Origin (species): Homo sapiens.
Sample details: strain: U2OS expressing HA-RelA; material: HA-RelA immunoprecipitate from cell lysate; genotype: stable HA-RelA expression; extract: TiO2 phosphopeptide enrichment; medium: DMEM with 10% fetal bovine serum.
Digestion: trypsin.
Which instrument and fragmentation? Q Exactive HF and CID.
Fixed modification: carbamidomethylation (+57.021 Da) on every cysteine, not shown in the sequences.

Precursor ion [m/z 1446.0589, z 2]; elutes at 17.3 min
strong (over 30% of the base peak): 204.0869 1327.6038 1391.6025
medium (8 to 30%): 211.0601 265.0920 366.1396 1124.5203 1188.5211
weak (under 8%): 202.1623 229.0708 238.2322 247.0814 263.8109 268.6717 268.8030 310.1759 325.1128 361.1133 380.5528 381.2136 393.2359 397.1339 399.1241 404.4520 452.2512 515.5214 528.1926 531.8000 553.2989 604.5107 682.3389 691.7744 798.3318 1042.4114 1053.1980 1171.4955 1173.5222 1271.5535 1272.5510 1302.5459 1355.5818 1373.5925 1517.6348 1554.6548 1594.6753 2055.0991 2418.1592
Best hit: AM[Oxidation]SSN[Glycan:HexNAc2Hex8]ETAAYK (confidence 0.90)
PTMs: oxidation on M2 and an N-glycan of composition HexNAc2Hex8 on N5; Precursor mass error: +3.1 ppm; Bond coverage: 6 of 10; Protein: Dolichyl-diphosphooligosaccharide--protein glycosyltransferase subunit STT3B (STT3B, Q8TCJ2); Species: Homo sapiens; Precursor neutral mass: 2890.103 Da; Order taken from the database: A1-N5
Assigned peaks:
204.0869	oxonium HexNAc
310.1759	y2
366.1396	oxonium HexHexNAc
381.2136	y3
452.2512	y4
528.1926	oxonium Hex2HexNAc
553.2989	y5
682.3389	y6
1042.4114	b10
1188.5211	Y0
1391.6025	Y1
1594.6753	Y2